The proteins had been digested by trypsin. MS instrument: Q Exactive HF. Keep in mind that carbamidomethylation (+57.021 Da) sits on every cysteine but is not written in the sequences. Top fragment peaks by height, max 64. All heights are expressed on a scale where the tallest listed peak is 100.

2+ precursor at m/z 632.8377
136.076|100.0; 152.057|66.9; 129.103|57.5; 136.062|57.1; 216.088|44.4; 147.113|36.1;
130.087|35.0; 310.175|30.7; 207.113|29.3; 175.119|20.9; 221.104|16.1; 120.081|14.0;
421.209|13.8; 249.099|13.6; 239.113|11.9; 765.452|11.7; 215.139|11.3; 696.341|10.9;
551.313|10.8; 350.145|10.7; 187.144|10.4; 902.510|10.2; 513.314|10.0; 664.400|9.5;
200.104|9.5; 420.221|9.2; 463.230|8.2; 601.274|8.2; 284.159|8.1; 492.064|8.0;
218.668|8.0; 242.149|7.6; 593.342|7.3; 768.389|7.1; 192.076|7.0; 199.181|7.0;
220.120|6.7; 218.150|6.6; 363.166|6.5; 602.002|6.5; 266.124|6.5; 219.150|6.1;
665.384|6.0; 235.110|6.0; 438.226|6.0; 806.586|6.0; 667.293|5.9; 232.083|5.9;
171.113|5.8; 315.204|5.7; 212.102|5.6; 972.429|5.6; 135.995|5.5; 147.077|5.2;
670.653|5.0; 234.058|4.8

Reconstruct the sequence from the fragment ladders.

The precursor appears at m/z 632.8377 with charge 2+; its neutral mass is 1263.661 Da.

y ions read from the C-terminal end; the starting point is water plus a proton (19.018):
y1 147.113: +128.095 = K
y2 310.175: +163.062 = Y
y4 551.313: +241.138 = a gap, perhaps L/I + Q
y5 664.400: +113.087 = L/I
y6 765.452: +101.052 = T
y7 902.510: +137.058 = H
What is left from the last y ion to MH+: 362.16 = an unassigned stretch

b series, N-terminal residue first, counted from a proton (1.007):
b2 235.110: +234.103 = a gap, perhaps A + Y, or F + S, or H + P
b3 363.166: +128.056 = Q
b5 601.274: +238.108 = a gap, perhaps H + T

That gives {234.103}QHTL{241.138}YK; these steps do not settle the rest. Mass does not tell L from I, so L stands for either.

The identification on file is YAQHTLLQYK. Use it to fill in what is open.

The gap of 234.103 is YA, calculated 234.100.
The gap of 241.138 is LQ, calculated 241.143.
The whole peptide comes to 1263.661 Da, against 1263.661 measured.

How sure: 99%
Peak labels: 147.11 y1, 310.18 y2, 551.31 y4, 664.40 y5, 765.45 y6, 902.51 y7, 235.11 b2, 363.17 b3, 601.27 b5, 129.10 y1-H2O, 130.09 y1-NH3, 420.22 y3-H2O, 421.21 y3-NH3, 696.34 b6-H2O, 207.11 a2, 136.08 imm. Y